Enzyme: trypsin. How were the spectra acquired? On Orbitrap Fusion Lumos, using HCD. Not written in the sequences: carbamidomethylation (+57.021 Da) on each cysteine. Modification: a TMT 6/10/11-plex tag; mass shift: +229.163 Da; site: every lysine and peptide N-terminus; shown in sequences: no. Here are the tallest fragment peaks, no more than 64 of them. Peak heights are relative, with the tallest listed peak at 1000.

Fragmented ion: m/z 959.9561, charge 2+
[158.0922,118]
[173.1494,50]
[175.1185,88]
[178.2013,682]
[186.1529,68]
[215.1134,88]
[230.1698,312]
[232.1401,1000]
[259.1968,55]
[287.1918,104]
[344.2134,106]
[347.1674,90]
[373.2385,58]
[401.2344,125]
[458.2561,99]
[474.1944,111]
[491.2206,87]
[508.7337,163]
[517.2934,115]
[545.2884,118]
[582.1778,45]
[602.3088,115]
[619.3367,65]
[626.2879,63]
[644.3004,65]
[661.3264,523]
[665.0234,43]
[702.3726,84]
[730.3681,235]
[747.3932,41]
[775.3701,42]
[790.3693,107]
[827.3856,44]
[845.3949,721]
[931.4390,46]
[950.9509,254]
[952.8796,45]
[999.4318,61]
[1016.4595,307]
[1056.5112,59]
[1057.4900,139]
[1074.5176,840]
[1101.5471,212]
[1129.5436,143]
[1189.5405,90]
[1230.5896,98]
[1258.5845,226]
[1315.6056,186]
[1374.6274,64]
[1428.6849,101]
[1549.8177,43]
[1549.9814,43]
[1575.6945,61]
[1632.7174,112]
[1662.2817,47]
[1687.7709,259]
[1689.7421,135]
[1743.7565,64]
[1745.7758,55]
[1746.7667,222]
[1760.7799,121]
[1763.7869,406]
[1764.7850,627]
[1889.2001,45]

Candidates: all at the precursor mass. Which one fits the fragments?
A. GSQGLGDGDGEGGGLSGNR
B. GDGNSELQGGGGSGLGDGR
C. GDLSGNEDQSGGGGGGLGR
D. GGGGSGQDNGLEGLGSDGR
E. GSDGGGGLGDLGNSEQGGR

D. Count the b and y ions that match: 3 for A, 9 for B, 5 for C, 25 for D and 5 for E.

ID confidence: almost certain
Identified fragments: 175.1185 = y1, 232.1401 = y2, 347.1674 = y3, 491.2206 = y5, 661.3264 = y7, 790.3693 = y8, 1074.5176 = y11, 1189.5405 = y12, 1374.6274 = y14, 1575.6945 = y17, 1632.7174 = y18, 287.1918 = b1, 344.2134 = b2, 401.2344 = b3, 458.2561 = b4, 545.2884 = b5, 602.3088 = b6, 730.3681 = b7, 845.3949 = b8, 1016.4595 = b10, 1129.5436 = b11, 1258.5845 = b12, 1315.6056 = b13, 1428.6849 = b14, 1687.7709 = b17, 158.0922 = y1-NH3, 215.1134 = y2-NH3, 474.1944 = y5-NH3, 644.3004 = y7-NH3, 1056.5112 = y11-H2O, 1057.4900 = y11-NH3, 827.3856 = b8-H2O, 999.4318 = b10-NH3, 259.1968 = a1, 373.2385 = a3, 517.2934 = a5, 702.3726 = a7, 1101.5471 = a11, 1230.5896 = a12, 950.9509 = prec-H2O²⁺, 230.1698 = whole tag